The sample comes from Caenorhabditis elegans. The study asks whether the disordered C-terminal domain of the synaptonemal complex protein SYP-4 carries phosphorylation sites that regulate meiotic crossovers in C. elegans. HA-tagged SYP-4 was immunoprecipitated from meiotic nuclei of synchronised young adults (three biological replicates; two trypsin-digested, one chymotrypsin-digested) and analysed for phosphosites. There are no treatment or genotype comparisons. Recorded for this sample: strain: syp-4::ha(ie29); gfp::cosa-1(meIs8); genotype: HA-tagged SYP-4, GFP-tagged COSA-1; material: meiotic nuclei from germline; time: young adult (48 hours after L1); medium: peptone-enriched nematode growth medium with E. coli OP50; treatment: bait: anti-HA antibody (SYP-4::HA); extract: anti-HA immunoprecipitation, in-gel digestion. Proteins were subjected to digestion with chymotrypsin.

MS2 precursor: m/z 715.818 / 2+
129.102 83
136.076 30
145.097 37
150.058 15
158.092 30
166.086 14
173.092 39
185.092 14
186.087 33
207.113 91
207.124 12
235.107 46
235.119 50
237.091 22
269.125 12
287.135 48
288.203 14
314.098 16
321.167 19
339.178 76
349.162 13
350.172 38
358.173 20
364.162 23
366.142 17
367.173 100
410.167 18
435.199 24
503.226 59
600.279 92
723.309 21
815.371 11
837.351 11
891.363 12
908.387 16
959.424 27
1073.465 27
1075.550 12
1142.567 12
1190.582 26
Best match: TANANGSTNPHEAF
Estimated confidence: very high
Modified residues: none; Calculated mass: 1429.6222 Da; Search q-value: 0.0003; From protein: Major sperm protein (CELE_F53B6.4, Q9XVN1); Location: 312-325; Protein's organism: Caenorhabditis elegans; Stretches of unproven order: T1-A2, G6-S7, T8-N9, H11-A13
Assigned peaks: 145.097 -> a2 | 166.086 -> y1 | 173.092 -> b2 | 269.125 -> b3-18 | 287.135 -> b3 | 349.162 -> internal-NPH | 358.173 -> b4 | 364.162 -> internal-PHE | 435.199 -> internal-PHEA | 503.226 -> y4 | 600.279 -> y5 | 815.371 -> y7 | 959.424 -> y9 | 1073.465 -> y10